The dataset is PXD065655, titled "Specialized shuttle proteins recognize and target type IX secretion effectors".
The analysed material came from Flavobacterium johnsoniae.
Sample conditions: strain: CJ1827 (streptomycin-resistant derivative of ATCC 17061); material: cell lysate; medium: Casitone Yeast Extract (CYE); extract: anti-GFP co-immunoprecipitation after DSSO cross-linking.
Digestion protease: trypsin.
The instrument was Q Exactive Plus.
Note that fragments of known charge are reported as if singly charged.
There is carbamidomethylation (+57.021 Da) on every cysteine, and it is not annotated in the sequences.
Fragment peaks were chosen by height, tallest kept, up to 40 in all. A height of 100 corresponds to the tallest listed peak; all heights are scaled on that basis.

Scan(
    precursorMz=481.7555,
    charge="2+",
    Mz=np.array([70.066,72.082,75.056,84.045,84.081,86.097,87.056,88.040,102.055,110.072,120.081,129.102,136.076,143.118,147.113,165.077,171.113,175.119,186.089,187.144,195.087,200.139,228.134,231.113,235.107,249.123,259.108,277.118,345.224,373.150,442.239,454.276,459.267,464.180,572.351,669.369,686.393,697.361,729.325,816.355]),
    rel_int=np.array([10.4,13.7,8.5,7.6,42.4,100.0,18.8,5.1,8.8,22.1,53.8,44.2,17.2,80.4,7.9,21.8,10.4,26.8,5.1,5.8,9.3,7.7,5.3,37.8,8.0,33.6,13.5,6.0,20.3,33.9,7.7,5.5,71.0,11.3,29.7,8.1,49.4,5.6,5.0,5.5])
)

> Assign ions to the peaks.
175.119  y1 +R
345.224  y3 +AV
459.267  y4 +N
572.351  y5 +I
686.393  y6 +N
277.118  b2 +EF
442.239  y4-NH3
669.369  y6-NH3
259.108  b2-H2O
373.150  b3-H2O
102.055  a1
249.123  a2
143.118  internal AV-CO
171.113  internal AV
186.089  internal NA
200.139  internal NI-CO
228.134  internal NI
72.082  imm V
84.045  imm E-H2O
86.097  imm L/I
87.056  imm N
120.081  imm F

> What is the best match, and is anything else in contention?
EFNINAVR (0.99)

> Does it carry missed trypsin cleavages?
None.

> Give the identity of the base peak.
For m/z 86.097, the assignment is imm L/I: the immonium ion of leucine or isoleucine.

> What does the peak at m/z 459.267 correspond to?
m/z 459.267: y4, the last 4 residues (NAVR), charge 1+.